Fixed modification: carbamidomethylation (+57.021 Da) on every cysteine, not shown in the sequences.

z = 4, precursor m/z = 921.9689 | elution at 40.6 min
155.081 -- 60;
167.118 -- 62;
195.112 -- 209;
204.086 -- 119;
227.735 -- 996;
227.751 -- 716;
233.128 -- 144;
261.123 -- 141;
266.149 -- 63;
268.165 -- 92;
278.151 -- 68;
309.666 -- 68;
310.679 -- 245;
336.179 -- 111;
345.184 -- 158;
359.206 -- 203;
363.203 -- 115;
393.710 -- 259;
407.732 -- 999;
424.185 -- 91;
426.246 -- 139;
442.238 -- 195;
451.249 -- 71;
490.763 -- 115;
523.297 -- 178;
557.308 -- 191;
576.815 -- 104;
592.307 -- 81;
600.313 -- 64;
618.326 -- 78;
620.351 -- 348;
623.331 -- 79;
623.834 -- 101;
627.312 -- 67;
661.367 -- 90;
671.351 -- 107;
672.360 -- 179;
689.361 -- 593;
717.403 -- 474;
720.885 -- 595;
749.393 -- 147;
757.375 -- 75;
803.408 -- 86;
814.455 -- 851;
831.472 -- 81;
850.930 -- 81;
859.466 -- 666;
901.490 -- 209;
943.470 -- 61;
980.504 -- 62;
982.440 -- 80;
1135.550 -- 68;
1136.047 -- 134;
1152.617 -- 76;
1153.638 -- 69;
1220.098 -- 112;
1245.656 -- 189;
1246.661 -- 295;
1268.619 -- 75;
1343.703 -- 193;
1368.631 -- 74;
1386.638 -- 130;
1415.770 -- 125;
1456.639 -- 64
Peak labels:
155.081 internal GP
167.118 internal PP-CO
195.112 internal PP
233.128 internal PY-CO
261.123 internal PY
266.149 internal APP
268.165 b3
310.679 y6++
359.206 y7++
363.203 internal APPP
407.732 y8++
424.185 internal PYY
426.246 y4
442.238 y9-H2O++
451.249 y9++
523.297 y5
557.308 internal PPPPPA
592.307 internal PPPQTA
618.326 internal PPPPQT
620.351 y6
623.834 y12++
627.312 internal PPPTFS
672.360 y13++
717.403 y7
720.885 y14++
749.393 y15++
814.455 y8
831.472 a9
859.466 b9
901.490 y9
1135.550 y21++
1136.047 y21++ isotope
1246.661 y12
1343.703 y13
1415.770 b15
Rank 1: GIPPPPQTAPPPPPAPYYFDSGPPPTFSPPPPPPGR
Chance of being right: 0.90
PTMs: none | Calculated monoisotopic mass: 3683.8453 Da | Precursor mass error: +0.3 ppm | Share of listed intensity explained: 62% | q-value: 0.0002 | Order not fixed by the main ion series: G1-P3, P4-A9, P10-A15, P16-S21, P25-F27, P33-R36

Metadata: The digestion used trypsin. Fragmented by HCD.